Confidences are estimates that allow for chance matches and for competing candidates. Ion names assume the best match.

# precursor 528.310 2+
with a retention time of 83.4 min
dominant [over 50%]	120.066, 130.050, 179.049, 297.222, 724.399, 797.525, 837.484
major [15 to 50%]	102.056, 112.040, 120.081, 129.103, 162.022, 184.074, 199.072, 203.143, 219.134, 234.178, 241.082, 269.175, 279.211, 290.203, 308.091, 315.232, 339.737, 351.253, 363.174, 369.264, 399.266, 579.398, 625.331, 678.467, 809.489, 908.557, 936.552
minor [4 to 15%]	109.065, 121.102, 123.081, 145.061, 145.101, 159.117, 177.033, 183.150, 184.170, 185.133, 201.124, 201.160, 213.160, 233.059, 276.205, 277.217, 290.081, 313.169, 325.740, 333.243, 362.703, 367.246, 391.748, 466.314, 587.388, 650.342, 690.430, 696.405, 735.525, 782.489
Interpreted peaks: 120.07 [y_1 +T]; 219.13 [y_2 +V]; 587.39 [y_5 +RVL]; 797.53 [y_7 +PI]; 399.27 [y_7(2+)]; 130.05 [b_1 +[Acetyl]-S]; 625.33 [b_5]; 313.17 [b_5(2+)]; 724.40 [b_6 +V]; 362.70 [b_6(2+)]; 837.48 [b_7 +L]; 936.55 [b_8 +V]; 201.12 [y_2-18]; 908.56 [y_8-18]; 241.08 [b_2-18]; 102.06 [a_1]; 696.41 [a_6]; 809.49 [a_7]; 213.16 [VL internal]; 367.25 [PIR internal]; 369.26 [IRV internal]; 466.31 [PIRV internal]; 579.40 [PIRVL internal]; 678.47 [PIRVLV internal]
Ranked matches: {"[Acetyl]-SEPIRVLVT": "confident, 99%"}
Modified residues: acetylation on the N-terminus
Share of listed intensity explained: 54%
Backbone bonds with an ion: 7 of 8
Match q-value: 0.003
Taxon: Mus musculus
Observed mass: 1054.605 Da
Order taken from the database: P3-I4

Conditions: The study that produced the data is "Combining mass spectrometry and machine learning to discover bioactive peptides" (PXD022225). Derived from Mus musculus. The workflow contained no protease digestion step. The fragments were produced by HCD.